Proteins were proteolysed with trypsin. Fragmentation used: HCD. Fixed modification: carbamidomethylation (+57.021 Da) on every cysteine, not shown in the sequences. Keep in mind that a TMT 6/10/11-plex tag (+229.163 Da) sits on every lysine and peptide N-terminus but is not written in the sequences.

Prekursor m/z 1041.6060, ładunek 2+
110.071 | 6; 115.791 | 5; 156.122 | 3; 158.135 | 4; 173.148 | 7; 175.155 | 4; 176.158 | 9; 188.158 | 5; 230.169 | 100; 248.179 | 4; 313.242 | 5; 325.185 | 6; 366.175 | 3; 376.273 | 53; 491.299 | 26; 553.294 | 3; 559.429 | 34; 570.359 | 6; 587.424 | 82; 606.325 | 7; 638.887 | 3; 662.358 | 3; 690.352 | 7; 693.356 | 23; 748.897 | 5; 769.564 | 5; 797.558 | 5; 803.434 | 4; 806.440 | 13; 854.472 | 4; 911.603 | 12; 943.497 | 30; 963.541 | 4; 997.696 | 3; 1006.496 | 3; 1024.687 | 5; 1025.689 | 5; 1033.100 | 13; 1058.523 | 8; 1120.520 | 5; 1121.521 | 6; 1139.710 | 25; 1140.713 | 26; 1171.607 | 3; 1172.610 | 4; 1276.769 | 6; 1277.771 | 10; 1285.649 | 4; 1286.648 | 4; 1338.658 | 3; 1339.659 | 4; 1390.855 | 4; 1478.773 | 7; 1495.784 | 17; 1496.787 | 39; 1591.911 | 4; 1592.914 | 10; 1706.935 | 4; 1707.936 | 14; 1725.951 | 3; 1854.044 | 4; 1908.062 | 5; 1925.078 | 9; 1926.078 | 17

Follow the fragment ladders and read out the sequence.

The precursor is at m/z 1041.6060, its charge is 2+, and its neutral mass is 2081.197 Da.

y-ion series, C-terminus onward, starting at 19.018 (water plus a proton):
y1 376.273: +357.255 = K(+229.16)
y2 491.299: +115.026 = D
y3 606.325: +115.026 = D
y4 693.356: +87.031 = S
y5 806.440: +113.084 = L/I
y6 943.497: +137.057 = H
y7 1058.523: +115.026 = D
y8 1171.607: +113.084 = L/I
y9 1285.649: +114.042 = N
y11 1495.784: +210.135 = tentatively L/I + P, order unknown
MH+ - last y ion: 586.42 = K(+229.16) with the terminal +229.16

Start at 1.007 (a proton) and follow the b series from the N-terminus:
b1 587.424: +586.417 = K(+229.16) with the terminal +229.16
b3 797.558: +210.134 = tentatively L/I + P, order unknown
b4 911.603: +114.045 = N
b5 1024.687: +113.084 = L/I
b6 1139.710: +115.023 = D
b7 1276.769: +137.059 = H
b(n) 1591.911: +315.142 = an unread stretch
b(n) 1706.935: +115.024 = D
From the last b ion to the whole peptide (MH+, less water): 357.26 = K(+229.16)

Together the steps give K<gap 210.134>NLDHLSDDK, with each open stretch written as its mass. L = Leu or Ile.

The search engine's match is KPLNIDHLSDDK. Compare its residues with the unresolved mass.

210.134 = PL (calculated 210.137)
The peptide's calculated mass is 2081.209 Da.

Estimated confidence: 0.99
Annotated peaks: 230.169 is whole tag, 587.424 is b(1), 376.273 is y(1), 559.429 is a(1), 943.497 is y(6), 491.299 is y(2), 1140.713 is b(6) isotope, 1139.710 is b(6), 693.356 is y(4), 1495.784 is y(11), 806.440 is y(5), 1033.100 is p-NH3 2+, 911.603 is b(4), 1058.523 is y(7), 606.325 is y(3), 690.352 is PLNIDH internal, 1276.769 is b(7), 570.359 is b(6) 2+, 110.071 is Imm-H, 325.185 is PLN internal, 797.558 is b(3), 769.564 is a(3), 1025.689 is b(5) isotope, 1024.687 is b(5), 1286.648 is y(9) isotope, 1591.911 is b(10), 1706.935 is b(11), 1285.649 is y(9), 553.294 is PLNID internal, 638.887 is b(7) 2+, 1171.607 is y(8), 366.175 is IDH internal